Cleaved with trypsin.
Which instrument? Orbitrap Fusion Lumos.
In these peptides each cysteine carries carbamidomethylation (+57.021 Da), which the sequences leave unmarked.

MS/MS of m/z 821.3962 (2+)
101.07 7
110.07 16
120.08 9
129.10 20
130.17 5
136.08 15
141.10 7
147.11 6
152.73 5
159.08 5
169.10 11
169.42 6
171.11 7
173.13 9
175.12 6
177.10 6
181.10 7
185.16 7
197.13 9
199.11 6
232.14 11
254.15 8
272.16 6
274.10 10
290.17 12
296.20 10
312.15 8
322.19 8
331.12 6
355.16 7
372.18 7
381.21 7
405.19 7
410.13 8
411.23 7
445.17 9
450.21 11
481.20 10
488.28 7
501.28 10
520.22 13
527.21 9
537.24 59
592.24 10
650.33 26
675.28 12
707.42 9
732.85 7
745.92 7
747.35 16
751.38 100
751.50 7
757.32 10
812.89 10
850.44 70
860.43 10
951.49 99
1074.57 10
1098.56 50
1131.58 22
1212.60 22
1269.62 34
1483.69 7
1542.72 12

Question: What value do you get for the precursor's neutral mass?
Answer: 1640.778 Da; that is (m/z − 1.00728) times 2.

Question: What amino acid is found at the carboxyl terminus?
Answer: Residue: arginine (R).

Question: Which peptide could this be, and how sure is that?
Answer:
- VDGTGNFTVTISSMGR, 0.99

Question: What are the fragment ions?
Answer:
ion	m/z
y7	751.38
y9	951.49
y8	850.44
y5	537.24
y10	1098.56
y12	1269.62
y6	650.33
y11	1212.60
y5-NH3	520.22
y15	1542.72
y2	232.14
y4	450.21
int(DGT)	274.10
p-NH3++	812.89
imm F	120.08
b6-NH3	527.21
b4-H2O	355.16
int(DGTG)	331.12
y1	175.12
int(GT)	159.08

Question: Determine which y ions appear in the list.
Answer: y1, y2, y4, y5, y6, y7, y8, y9, y10, y11, y12 and y15.

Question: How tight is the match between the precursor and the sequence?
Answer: The expected m/z is 821.3987, making the error -3.0 ppm.